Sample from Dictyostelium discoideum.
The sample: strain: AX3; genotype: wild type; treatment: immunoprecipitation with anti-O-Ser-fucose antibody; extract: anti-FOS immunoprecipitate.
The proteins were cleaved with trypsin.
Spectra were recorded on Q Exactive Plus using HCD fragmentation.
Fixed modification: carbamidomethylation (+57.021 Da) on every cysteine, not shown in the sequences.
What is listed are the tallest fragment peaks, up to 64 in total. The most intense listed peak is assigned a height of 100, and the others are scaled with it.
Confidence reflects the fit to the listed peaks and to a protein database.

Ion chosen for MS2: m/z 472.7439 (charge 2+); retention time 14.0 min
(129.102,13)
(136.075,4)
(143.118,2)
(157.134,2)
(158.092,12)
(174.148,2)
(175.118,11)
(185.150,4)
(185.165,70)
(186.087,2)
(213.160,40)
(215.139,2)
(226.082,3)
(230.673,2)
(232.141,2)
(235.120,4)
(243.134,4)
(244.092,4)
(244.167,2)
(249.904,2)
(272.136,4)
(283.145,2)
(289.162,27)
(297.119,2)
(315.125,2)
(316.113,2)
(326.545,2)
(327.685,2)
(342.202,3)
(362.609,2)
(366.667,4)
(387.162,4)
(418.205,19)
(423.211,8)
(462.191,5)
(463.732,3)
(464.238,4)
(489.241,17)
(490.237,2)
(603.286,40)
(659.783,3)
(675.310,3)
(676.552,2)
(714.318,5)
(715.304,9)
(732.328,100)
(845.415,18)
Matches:
#1 VLENAEGGR - 0.99
Modified residues: none
Matched intensity: 84%
Cleavages seen: 8 of 8
Protein match: Heat shock 70 kDa protein, mitochondrial (mhsp70, Q8I0H7)
Peaks accounted for:
(129.102,13) [?]
(136.075,4) [?]
(143.118,2) [?]
(157.134,2) [?]
(158.092,12) [y(1)-NH3]
(174.148,2) [?]
(175.118,11) [y(1)]
(185.150,4) [?]
(185.165,70) [a(2)]
(186.087,2) [NA internal]
(213.160,40) [b(2)]
(215.139,2) [LE-CO internal]
(226.082,3) [EN-H2O internal]
(230.673,2) [?]
(232.141,2) [y(2)]
(235.120,4) [?]
(243.134,4) [LE internal]
(244.092,4) [EN internal]
(244.167,2) [?]
(249.904,2) [?]
(272.136,4) [y(3)-NH3]
(283.145,2) [?]
(289.162,27) [y(3)]
(297.119,2) [?]
(315.125,2) [?]
(316.113,2) [?]
(326.545,2) [?]
(327.685,2) [?]
(342.202,3) [b(3)]
(362.609,2) [?]
(366.667,4) [y(7)++]
(387.162,4) [?]
(418.205,19) [y(4)]
(423.211,8) [y(8)++]
(462.191,5) [?]
(463.732,3) [?]
(464.238,4) [?]
(489.241,17) [y(5)]
(490.237,2) [?]
(603.286,40) [y(6)]
(659.783,3) [?]
(675.310,3) [?]
(676.552,2) [?]
(714.318,5) [y(7)-H2O]
(715.304,9) [y(7)-NH3]
(732.328,100) [y(7)]
(845.415,18) [y(8)]